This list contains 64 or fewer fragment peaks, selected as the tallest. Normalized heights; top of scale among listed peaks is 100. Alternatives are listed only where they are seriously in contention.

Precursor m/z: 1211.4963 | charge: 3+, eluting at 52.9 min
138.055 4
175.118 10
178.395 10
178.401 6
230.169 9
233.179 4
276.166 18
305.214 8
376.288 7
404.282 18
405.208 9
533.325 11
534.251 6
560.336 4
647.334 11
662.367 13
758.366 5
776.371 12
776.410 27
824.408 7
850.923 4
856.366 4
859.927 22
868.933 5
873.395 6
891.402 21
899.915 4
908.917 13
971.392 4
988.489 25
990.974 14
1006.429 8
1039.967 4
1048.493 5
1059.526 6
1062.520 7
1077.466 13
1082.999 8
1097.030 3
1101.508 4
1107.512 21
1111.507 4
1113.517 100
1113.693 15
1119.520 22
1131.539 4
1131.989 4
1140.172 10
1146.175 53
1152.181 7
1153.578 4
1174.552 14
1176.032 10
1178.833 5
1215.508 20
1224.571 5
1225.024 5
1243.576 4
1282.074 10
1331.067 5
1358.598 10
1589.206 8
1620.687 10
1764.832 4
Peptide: [TMTpro]-VEENPDADS[Phospho]DFDAK[TMTpro]S[Phospho]S[Phospho]ADDEIEETR
Confidence: high, 98%
Competing matches: -
Calculated monoisotopic mass: 3631.4662 Da
Bonds covered: 17 of 24
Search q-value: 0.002
From protein: Nuclear speckle splicing regulatory protein 1 (NSRP1, Q9H0G5)
Protein positions: 240-264
Protein's organism: Homo sapiens
Fragment annotation:
138.055 4 none
175.118 10 y1+
178.395 10 none
178.401 6 none
230.169 9 none
233.179 4 none
276.166 18 y2+
305.214 8 cleaved tag
376.288 7 a1+
404.282 18 b1+
405.208 9 y3+
533.325 11 b2+
534.251 6 y4+
560.336 4 none
647.334 11 y5+
662.367 13 b3+
758.366 5 y6-H2O+
776.371 12 y6+
776.410 27 b4+
824.408 7 none
850.923 4 none
856.366 4 none
859.927 22 none
868.933 5 none
873.395 6 y7-H2O+
891.402 21 y7+
899.915 4 none
908.917 13 y13-H3PO4++
971.392 4 none
988.489 25 b6+
990.974 14 none
1006.429 8 y8+
1039.967 4 y15-H3PO4++
1048.493 5 none
1059.526 6 b7+
1062.520 7 b14-H3PO4++
1077.466 13 y9+
1082.999 8 none
1097.030 3 none
1101.508 4 none
1107.512 21 none
1111.507 4 b14++
1113.517 100 none
1113.693 15 none
1119.520 22 none
1131.539 4 none
1131.989 4 none
1140.172 10 none
1146.175 53 none
1152.181 7 none
1153.578 4 none
1174.552 14 b8+
1176.032 10 none
1178.833 5 precursor-H3PO4+++
1215.508 20 none
1224.571 5 none
1225.024 5 none
1243.576 4 b9-H3PO4+
1282.074 10 none
1331.067 5 none
1358.598 10 b10-H3PO4+
1589.206 8 none
1620.687 10 b12-H3PO4+
1764.832 4 none

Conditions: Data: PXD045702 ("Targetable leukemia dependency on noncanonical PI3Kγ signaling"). Organism: Homo sapiens. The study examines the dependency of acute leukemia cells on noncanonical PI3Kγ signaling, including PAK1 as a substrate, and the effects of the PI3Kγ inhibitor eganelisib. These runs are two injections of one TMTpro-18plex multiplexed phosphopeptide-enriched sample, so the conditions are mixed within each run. Sample conditions: extract: phosphopeptide enrichment (Fe-NTA). The protein sample was treated with trypsin for digestion. Instrument: Orbitrap Fusion Lumos; fragmentation: HCD.